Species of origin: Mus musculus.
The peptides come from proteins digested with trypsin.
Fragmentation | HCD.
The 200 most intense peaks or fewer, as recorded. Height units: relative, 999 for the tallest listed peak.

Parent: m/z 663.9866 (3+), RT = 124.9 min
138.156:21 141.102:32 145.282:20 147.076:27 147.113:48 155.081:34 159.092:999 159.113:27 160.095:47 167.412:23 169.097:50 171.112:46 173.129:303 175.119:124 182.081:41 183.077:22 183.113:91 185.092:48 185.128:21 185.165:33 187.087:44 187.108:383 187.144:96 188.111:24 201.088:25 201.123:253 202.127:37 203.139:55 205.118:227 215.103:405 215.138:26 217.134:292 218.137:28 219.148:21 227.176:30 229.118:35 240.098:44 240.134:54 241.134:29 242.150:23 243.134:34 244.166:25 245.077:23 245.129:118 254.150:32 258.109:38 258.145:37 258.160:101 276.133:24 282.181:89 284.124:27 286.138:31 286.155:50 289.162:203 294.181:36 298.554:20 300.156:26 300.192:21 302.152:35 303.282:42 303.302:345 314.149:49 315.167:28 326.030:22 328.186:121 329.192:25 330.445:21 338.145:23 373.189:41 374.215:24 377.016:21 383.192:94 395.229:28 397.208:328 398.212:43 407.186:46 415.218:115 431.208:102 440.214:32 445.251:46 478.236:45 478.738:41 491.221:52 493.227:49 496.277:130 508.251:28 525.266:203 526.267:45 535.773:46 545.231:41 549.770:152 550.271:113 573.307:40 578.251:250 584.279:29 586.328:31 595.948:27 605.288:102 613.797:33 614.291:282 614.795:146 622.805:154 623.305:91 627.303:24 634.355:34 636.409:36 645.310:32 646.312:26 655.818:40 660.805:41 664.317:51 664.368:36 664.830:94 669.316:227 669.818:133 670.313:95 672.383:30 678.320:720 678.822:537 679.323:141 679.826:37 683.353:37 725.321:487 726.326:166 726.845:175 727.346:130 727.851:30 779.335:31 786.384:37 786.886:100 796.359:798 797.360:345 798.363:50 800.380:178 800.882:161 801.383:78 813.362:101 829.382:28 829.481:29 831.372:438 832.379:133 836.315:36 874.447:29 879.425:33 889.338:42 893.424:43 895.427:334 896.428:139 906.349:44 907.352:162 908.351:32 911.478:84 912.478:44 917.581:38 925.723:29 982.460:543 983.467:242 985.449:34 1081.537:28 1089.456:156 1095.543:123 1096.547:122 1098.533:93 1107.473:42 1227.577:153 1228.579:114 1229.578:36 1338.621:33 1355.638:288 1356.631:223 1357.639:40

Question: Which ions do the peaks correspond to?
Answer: 205.118 [y2 +VS] | 201.088 [b2 +EA] | 338.145 [b3 +H] | 508.251 [b5 +GL] | 645.310 [b6 +H] | 831.372 [b8 +GE] | 985.449 [b10 +PG] | 493.227 [b10++] | 1098.533 [b11 +L] | 549.770 [b11++] | 1227.577 [b12 +E] | 614.291 [b12++] | 1355.638 [b13 +Q] | 678.320 [b13++] | 726.845 [b14++ +P] | 800.380 [b15++ +F] | 893.424 [b16++ +W] | 187.108 [y2-H2O] | 373.189 [y3-H2O] | 183.077 [b2-H2O] | 627.303 [b6-H2O] | 314.149 [b6-H2O++] | 813.362 [b8-H2O] | 407.186 [b8-H2O++] | 605.288 [b12-H2O++] | 669.316 [b13-H2O++] | 284.124 [internal GEP] | 300.156 [internal GLE] | 397.208 [internal EPGL] | 431.208 [internal PFW] | 525.266 [internal PGLEQ] | 159.092 [imm(W)] | 160.095 [imm(W) isotope] | 188.111 [y2-H2O isotope] | 398.212 [internal EPGL isotope] | 526.267 [internal PGLEQ isotope] | 550.271 [b11++ isotope] | 614.795 [b12++ isotope] | 646.312 [b6 isotope] | 669.818 [b13-H2O++ isotope] | 678.822 [b13++ isotope] | 679.323 [b13++ 2nd isotope] | 679.826 [b13++ 3rd isotope] | 727.346 [b14++ isotope] | 727.851 [b14++ 2nd isotope] | 800.882 [b15++ isotope] | 801.383 [b15++ 2nd isotope] | 832.379 [b8 isotope] | 1228.579 [b12 isotope] | 1229.578 [b12 2nd isotope] | 1356.631 [b13 isotope] | 1357.639 [b13 2nd isotope]

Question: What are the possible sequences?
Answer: EAHGLHGEPGLEQPFWVS
Probability: 0.99